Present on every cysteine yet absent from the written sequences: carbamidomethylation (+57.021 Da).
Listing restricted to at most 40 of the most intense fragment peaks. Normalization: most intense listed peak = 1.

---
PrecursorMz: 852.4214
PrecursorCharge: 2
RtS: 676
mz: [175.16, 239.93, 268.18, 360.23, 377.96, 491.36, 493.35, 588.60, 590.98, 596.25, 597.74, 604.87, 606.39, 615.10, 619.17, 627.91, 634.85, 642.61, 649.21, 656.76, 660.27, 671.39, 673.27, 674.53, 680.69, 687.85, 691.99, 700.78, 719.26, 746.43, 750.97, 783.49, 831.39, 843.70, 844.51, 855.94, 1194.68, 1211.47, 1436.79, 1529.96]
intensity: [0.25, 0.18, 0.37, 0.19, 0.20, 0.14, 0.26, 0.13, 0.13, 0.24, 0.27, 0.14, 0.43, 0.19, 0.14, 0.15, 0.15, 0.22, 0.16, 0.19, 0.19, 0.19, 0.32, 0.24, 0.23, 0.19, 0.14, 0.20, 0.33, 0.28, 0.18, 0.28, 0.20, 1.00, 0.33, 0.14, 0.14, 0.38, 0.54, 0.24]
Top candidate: [-17.0265]-QRPQPGQQQGQQGQR
Reliability: probable
Theoretical neutral mass: 1702.8248 Da | Share of listed intensity explained: 47% | Protein match: TIGR02302 family protein (TK0001_4468, A0A2N9AUZ5) | Position in protein: 686-700 | Residues whose order the peaks leave open: Q1-R2, P3-Q4, P5-Q9, G10-Q12, G13-Q14
Fragment matches: 175.16: y1 | 268.18: b2 | 360.23: y3 | 493.35: b4 | 606.39: y11++ | 619.17: a6 | 673.27: y6 | 719.26: y13++ | 843.70: precursor-H2O++ | 1194.68: y11-NH3 | 1211.47: y11 | 1436.79: y13 | 1529.96: b14

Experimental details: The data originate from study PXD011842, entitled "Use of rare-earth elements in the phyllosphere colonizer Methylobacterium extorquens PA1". The origin of the sample is Methylorubrum extorquens PA1. Conditions of this sample: strain: PA1; material: bacterial cells. The proteins were cleaved with trypsin. The instrument in this experiment was Orbitrap Fusion; ions were fragmented by HCD. Low-resolution MS/MS; allow 0.5 m/z on fragment masses.